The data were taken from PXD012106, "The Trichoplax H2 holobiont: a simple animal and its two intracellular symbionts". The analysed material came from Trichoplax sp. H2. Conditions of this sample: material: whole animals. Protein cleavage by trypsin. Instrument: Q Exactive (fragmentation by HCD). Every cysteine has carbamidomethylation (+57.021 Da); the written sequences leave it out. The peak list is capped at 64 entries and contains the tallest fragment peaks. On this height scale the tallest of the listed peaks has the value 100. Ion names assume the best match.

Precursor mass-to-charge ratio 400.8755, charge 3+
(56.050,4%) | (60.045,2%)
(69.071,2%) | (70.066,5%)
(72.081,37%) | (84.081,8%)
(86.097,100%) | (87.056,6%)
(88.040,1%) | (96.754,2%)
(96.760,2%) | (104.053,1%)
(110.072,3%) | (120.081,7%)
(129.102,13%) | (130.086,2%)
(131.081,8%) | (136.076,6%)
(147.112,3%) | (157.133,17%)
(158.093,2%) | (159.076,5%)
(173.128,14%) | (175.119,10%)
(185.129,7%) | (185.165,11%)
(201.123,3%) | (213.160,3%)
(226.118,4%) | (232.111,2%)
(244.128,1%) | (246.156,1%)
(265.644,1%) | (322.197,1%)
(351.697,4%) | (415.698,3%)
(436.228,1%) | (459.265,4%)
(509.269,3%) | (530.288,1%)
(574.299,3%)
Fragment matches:
175.119  y1
246.156  y2
530.288  y4
265.644  y4^2+
415.698  y7^2+
213.160  b2
158.093  y1-NH3
185.165  a2
131.081  int. SA-CO
159.076  int. SA
173.128  int. LS-CO
201.123  int. LS
60.045  imm(S)
72.081  imm(V)
86.097  imm(L/I)
87.056  imm(N)
88.040  imm(D)
110.072  imm(H)
120.081  imm(F)
Proposed sequence: VLSANADHFAR [95%]
Mods: none | Chemical formula: C52H81N17O16 | Calculated monoisotopic mass: 1199.6047 Da | Mass error: -0.0 ppm | Intensity explained: 70% | Bond coverage: 5 of 10